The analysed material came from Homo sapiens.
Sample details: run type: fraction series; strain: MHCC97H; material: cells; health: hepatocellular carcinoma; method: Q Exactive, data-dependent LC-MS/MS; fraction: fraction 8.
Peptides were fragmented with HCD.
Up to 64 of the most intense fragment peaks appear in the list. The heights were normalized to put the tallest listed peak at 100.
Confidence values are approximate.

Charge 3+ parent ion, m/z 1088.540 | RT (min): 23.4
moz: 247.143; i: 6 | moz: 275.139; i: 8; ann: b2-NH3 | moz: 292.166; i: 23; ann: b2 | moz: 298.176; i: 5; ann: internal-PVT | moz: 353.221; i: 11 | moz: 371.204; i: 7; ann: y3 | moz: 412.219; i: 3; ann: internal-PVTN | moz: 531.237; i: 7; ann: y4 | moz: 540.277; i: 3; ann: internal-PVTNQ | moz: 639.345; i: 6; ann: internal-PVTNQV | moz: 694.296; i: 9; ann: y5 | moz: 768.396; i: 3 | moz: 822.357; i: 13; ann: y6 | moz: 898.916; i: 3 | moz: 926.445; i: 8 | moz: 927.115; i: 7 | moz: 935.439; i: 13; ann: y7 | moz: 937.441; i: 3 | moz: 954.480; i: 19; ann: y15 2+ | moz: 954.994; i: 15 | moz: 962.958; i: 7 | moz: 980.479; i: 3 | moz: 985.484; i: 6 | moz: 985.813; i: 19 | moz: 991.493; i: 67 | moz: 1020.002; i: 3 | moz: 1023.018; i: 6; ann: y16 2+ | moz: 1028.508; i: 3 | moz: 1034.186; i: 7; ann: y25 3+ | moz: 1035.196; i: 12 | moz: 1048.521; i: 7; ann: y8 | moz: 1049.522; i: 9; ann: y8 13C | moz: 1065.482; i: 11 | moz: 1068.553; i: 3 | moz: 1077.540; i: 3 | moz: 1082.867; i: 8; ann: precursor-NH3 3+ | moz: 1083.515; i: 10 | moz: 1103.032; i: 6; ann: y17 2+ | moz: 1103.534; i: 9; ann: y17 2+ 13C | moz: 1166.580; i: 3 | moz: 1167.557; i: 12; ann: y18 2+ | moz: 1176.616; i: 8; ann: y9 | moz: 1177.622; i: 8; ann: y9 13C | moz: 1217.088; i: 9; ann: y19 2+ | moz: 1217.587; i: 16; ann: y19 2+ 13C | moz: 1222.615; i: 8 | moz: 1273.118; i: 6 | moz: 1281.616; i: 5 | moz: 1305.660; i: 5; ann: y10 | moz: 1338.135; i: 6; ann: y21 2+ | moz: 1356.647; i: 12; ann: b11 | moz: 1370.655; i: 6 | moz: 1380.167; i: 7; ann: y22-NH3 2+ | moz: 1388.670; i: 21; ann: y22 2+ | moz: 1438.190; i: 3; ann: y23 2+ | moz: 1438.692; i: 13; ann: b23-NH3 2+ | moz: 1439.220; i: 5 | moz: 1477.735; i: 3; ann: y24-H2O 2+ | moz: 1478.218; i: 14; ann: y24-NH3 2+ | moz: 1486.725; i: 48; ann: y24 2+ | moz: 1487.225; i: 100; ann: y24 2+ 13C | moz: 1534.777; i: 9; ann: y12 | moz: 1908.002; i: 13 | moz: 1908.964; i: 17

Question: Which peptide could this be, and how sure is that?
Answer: YKPVTNQVEC[+57.0215]HPYLTQEKLIQYC[+57.0215]HSK (confidence 0.99)